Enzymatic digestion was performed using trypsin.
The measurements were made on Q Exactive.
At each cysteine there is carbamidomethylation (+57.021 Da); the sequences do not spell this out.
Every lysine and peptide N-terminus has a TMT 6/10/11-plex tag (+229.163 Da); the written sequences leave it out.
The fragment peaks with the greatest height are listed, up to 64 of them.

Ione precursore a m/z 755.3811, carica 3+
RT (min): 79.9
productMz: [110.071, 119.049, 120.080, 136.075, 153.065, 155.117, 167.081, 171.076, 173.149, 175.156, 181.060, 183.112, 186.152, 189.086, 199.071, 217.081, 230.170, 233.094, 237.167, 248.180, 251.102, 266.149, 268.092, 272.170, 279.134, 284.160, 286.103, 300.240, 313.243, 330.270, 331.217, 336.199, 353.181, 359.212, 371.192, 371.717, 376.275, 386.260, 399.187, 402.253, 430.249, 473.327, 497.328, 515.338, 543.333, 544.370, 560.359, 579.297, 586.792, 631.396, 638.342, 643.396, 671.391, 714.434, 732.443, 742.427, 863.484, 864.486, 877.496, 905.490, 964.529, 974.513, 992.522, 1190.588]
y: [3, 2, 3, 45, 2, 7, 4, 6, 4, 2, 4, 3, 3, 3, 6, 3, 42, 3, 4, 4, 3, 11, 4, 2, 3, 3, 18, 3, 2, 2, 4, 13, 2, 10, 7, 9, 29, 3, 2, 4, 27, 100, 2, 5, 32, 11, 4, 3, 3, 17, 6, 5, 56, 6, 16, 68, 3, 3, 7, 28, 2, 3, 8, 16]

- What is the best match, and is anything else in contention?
  EAIQAYSES[Phospho]LMTSAPK
ID confidence: highly likely
Not ruled out: none close

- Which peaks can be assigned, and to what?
  immonium Y at 136.075, int TS-H2O at 171.076, int TS at 189.086, int SE-H2O at 199.071, int SE at 217.081, whole tag at 230.170, int MT at 233.094, y2^2 at 237.167, int YS at 251.102, a1 at 331.217, b1 at 359.212, y1 at 376.275, a2 at 402.253, b2 at 430.249, y2 at 473.327, a3 at 515.338, b3 at 543.333, y4 at 631.396, a4 at 643.396, b4 at 671.391, y5-H2O at 714.434, y5 at 732.443, b5 at 742.427, y6 at 863.484, y6 isotope at 864.486, a6 at 877.496, b6 at 905.490, a7 at 964.529, b7-H2O at 974.513, b7 at 992.522, b9-H3PO4 at 1190.588

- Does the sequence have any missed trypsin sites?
  No missed cleavages.

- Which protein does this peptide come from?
  Isoform 1 of Scavenger receptor class B member 1 (SCARB1, Q8WTV0-2), residues 485 to 500; number of other genes with the same peptide: 2.

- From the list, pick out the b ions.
  b1, b2, b3, b4, b5, b6 and b7.

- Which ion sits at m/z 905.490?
  The peak at m/z 905.490 is assigned to b6, which represents the first 6 residues (EAIQAY), charge 1+.